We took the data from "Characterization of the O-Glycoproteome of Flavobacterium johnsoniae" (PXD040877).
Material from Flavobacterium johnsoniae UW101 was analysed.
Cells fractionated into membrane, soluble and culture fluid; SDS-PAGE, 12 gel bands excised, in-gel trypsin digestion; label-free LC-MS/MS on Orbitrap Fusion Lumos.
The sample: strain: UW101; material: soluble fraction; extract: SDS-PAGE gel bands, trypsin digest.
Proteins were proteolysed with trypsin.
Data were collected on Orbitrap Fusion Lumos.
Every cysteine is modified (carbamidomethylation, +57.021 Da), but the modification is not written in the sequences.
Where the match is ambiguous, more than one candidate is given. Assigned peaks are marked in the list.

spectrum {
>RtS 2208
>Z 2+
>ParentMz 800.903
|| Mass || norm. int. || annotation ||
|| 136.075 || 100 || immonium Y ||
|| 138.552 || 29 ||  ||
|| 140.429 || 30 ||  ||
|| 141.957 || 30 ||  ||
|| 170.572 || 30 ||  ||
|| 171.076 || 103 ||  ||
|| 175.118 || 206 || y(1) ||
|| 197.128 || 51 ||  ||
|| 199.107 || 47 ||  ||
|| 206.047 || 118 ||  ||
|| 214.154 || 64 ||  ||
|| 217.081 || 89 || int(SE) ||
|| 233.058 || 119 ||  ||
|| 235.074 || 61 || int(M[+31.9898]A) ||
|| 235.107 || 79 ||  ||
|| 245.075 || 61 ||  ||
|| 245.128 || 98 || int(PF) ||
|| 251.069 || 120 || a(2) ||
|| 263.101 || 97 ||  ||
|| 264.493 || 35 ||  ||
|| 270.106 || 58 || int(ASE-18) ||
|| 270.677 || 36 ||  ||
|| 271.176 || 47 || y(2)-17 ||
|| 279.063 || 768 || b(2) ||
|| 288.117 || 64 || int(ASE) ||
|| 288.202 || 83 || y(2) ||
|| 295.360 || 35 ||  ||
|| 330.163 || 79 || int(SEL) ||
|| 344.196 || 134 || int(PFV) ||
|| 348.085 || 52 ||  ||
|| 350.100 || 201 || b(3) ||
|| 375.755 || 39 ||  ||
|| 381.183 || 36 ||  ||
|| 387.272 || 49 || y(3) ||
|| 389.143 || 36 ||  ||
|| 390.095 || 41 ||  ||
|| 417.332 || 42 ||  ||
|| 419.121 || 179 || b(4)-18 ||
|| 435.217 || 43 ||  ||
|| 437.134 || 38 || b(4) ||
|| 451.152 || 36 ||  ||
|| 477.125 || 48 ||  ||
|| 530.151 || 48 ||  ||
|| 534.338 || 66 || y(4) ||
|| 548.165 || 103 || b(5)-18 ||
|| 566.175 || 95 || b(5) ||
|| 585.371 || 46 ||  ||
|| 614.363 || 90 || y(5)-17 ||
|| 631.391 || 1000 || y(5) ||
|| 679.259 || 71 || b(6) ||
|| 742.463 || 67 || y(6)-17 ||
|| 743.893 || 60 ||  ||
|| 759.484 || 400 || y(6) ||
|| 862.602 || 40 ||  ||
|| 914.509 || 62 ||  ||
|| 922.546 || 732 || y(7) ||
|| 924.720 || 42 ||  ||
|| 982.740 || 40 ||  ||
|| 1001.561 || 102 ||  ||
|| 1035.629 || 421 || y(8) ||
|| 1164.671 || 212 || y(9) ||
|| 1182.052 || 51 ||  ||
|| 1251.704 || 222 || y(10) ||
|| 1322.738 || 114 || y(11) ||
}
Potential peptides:
#1 DM[+31.9898]ASELYKPFVIR (very likely)
Modified residues: dioxidation on M2 | Theoretical neutral mass: 1599.7967 Da | Source protein: DNA-directed RNA polymerase subunit beta' (rpoC, A5FIJ4) | Residues: 392-404 | Taxon: Flavobacterium johnsoniae | Observed mass: 1599.791 Da | Stretches of unproven order: D1-M2